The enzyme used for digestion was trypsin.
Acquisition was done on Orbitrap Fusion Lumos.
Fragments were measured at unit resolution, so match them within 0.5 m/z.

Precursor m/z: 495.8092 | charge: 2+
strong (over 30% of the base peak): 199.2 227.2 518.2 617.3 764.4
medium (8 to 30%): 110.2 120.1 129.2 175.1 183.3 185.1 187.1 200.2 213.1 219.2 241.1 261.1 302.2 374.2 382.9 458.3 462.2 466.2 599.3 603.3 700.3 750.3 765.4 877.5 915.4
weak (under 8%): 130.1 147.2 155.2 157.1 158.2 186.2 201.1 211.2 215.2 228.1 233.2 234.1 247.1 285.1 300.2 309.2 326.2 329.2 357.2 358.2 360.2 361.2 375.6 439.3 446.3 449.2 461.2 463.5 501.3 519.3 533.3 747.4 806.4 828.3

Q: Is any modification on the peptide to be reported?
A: Yes, the following: carbamidomethylation on K7.

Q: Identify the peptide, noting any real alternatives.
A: ILFVGTK(cam)R (0.90)

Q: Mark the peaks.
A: y1 (175.1) | y2 (360.2) | y3 (461.2) | y4 (518.2) | y5 (617.3) | y5^2+ (309.2) | y6 (764.4) | y6^2+ (382.9) | y7 (877.5) | y7^2+ (439.3) | b2 (227.2) | b3 (374.2) | y1-H2O (157.1) | y4-NH3 (501.3) | y5-H2O (599.3) | y6-NH3 (747.4) | a2 (199.2) | imm. F (120.1) | y4 isotope (519.3) | y6 isotope (765.4)

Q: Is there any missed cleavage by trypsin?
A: It has none.